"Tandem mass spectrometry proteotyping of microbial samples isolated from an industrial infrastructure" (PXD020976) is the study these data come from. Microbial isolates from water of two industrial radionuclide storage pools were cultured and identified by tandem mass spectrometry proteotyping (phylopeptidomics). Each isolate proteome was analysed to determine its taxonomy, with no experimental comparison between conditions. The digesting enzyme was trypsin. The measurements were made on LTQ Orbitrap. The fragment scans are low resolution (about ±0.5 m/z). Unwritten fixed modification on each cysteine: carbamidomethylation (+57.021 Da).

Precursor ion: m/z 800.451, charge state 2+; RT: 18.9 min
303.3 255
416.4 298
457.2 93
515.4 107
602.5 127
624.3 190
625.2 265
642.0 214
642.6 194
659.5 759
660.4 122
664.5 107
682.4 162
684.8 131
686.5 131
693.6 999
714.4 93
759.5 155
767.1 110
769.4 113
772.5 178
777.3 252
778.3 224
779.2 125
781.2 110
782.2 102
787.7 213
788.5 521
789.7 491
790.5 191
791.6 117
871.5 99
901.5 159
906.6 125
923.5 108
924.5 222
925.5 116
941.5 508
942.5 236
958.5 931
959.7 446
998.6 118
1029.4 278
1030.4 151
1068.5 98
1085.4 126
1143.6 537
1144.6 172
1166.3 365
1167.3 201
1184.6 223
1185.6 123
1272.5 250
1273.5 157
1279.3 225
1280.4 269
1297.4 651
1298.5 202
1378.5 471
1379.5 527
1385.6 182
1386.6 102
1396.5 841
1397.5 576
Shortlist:
#1 TIIENAGLEGSVIVGK - 99%
Modifications: none
Calculated mass: 1598.8879 Da
Intensity explained: 57%
Bonds covered: 12 of 15
Protein: Heat shock protein 60 (Antigen HIS-62) (LEL_02985, A0A168IP84)
Measured neutral mass: 1598.887 Da
Assigned peaks: 303.3 (y3+); 416.4 (y4+); 457.2 (b4+); 515.4 (y5+); 602.5 (y6+); 624.3 (b6-H2O+); 625.2 (b6-NH3+); 659.5 (y7+); 660.4 (y7+ 13C); 682.4 (b7-NH3+); 693.6 (y14++); 788.5 (y8+); 901.5 (y9+); 923.5 (b9-H2O+); 941.5 (b9+); 942.5 (b9+ 13C); 958.5 (y10+); 959.7 (y10+ 13C); 998.6 (b10+); 1029.4 (y11+); 1030.4 (y11+ 13C); 1068.5 (b11-NH3+); 1085.4 (b11+); 1143.6 (y12+); 1144.6 (y12+ 13C); 1184.6 (b12+); 1185.6 (b12+ 13C); 1272.5 (y13+); 1273.5 (y13+ 13C); 1297.4 (b13+); 1298.5 (b13+ 13C); 1385.6 (y14+); 1386.6 (y14+ 13C)